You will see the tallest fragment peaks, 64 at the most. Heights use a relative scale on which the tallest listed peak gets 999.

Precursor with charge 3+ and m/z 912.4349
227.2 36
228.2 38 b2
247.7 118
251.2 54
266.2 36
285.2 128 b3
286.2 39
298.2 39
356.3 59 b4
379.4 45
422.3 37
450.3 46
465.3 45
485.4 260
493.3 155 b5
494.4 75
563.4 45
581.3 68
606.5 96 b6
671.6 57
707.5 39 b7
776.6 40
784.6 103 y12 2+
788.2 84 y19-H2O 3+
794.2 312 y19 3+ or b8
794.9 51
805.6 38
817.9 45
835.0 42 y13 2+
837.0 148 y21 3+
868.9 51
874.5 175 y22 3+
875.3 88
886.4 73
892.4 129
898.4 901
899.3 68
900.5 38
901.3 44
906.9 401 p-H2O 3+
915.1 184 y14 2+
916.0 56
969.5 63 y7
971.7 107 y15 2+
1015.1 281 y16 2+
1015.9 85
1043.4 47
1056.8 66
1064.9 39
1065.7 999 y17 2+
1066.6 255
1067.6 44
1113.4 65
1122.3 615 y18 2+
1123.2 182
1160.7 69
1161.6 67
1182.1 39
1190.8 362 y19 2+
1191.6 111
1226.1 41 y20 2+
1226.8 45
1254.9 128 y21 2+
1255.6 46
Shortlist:
- (carb)-ALGAHLTSIC(cam)TPEEQDFVNDRYR (80%)
- anything else (20%)
Precursor neutral mass: 2734.283 Da

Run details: Sample species: Mus musculus. Protease used: trypsin. The mass spectrometer used was Orbitrap Fusion ETD, with HCD as the fragmentation method. Low-resolution MS/MS; allow 0.5 m/z on fragment masses.